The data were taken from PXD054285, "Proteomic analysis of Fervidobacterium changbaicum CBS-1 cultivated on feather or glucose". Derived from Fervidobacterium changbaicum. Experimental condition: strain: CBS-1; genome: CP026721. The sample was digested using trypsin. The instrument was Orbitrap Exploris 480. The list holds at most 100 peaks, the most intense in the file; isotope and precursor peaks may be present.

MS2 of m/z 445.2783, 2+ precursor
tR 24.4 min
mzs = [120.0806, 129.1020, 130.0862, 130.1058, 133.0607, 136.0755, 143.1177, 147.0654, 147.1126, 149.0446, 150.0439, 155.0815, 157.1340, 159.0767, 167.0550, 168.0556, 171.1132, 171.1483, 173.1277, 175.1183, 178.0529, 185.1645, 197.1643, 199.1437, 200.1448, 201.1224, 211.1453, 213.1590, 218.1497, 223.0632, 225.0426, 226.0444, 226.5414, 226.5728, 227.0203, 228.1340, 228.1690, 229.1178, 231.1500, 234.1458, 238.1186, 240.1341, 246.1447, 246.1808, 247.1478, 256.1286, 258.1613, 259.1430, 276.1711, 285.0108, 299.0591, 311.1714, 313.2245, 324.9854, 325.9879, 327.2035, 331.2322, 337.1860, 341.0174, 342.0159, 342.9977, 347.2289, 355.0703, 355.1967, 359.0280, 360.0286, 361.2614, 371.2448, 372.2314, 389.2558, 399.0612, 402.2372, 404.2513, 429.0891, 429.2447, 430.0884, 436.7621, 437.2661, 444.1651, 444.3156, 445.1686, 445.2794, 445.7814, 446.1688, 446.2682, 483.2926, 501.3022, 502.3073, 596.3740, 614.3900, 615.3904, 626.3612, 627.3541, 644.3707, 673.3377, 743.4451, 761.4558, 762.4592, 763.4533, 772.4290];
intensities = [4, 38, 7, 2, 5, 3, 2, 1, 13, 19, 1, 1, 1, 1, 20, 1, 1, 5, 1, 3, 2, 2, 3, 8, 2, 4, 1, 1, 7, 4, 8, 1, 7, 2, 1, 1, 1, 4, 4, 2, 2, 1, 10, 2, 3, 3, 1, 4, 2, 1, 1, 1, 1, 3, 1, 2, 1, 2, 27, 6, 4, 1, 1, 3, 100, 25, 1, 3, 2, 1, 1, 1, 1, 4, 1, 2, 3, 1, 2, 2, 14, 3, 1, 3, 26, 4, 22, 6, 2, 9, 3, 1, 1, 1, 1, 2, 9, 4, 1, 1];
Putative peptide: KFLPGTVK 0.99
Modifications: none
Molecular formula: C43H72N10O10
Mass error: -1.4 ppm
Explained intensity: 30%
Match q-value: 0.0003
Taxon: Fervidobacterium changbaicum
Observed mass: 888.542 Da
Fragment assignments:
147.1126,y1
246.1808,y2
347.2289,y3
404.2513,y4
501.3022,y5
614.3900,y6
761.4558,y7
276.1711,b2
389.2558,b3
644.3707,b6
743.4451,b7
372.2314,b7 2+
129.1020,y1-H2O
130.0862,y1-NH3
228.1690,y2-H2O
483.2926,y5-H2O
596.3740,y6-H2O
258.1613,b2-H2O
259.1430,b2-NH3
371.2448,b3-H2O
626.3612,b6-H2O
627.3541,b6-NH3
361.2614,a3
436.7621,p-NH3 2+
445.2794,p 2+
238.1186,int. PGT-H2O
256.1286,int. PGT
355.1967,int. PGTV
120.0806,immonium F
130.1058,y1-H2O M+1
437.2661,p-NH3 2+ M+1
445.7814,p 2+ M+1
502.3073,y5 M+1
615.3904,y6 M+1
762.4592,y7 M+1